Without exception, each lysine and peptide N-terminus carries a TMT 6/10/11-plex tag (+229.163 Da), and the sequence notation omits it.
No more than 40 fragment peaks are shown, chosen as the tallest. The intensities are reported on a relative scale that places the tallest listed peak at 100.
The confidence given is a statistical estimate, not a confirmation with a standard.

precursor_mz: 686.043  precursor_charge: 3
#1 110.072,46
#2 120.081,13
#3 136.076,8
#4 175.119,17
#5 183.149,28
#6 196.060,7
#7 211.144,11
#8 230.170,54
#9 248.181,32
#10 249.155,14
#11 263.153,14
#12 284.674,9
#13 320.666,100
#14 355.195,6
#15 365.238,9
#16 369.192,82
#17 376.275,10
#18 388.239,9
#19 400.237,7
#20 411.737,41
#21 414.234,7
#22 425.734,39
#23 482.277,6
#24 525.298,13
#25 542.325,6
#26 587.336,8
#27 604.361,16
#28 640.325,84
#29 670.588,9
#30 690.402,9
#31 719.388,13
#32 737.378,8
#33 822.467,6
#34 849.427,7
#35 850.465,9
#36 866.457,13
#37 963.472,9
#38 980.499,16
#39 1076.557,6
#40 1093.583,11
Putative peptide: TGHDPIILNFDKNN
Estimated confidence: 99%
Also possible: none in contention
Formula: C86[13C]8H148N22[15N]2O27; Monoisotopic mass: 2055.1155 Da; Bonds covered: 10 of 13; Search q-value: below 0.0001; From protein: PrdX deacylase domain-containing protein 1 (LOC100052533, F6VJ01); Residues whose order the peaks leave open: T1-G2, K12-N14
Explained peaks:
- 110.07: imm. H
- 120.08: imm. F
- 183.15: int PI-28
- 211.14: int PI
- 230.17: cleaved tag
- 263.15: b3(2+)
- 320.67: b4(2+)
- 369.19: b5(2+)
- 388.24: b2
- 425.73: b6(2+)
- 482.28: b7(2+)
- 525.30: b3
- 587.34: y3-17
- 604.36: y3
- 640.33: b4
- 719.39: y4
- 737.38: b5
- 822.47: a6
- 849.43: y5-17
- 850.47: b6
- 866.46: y5
- 963.47: y6-17
- 980.50: y6
- 1076.56: y7-17
- 1093.58: y7

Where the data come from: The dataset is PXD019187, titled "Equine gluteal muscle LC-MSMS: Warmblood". The sample is from Equus caballus. Recorded for this sample: strain: Warmblood; material: gluteus medius muscle; mixed groups: myofibrillar myopathy and control horses in one TMT10 set; extract: RIPA buffer protein extract, tryptic peptides. Digestion was done with trypsin. Analysis was carried out on Q Exactive HF.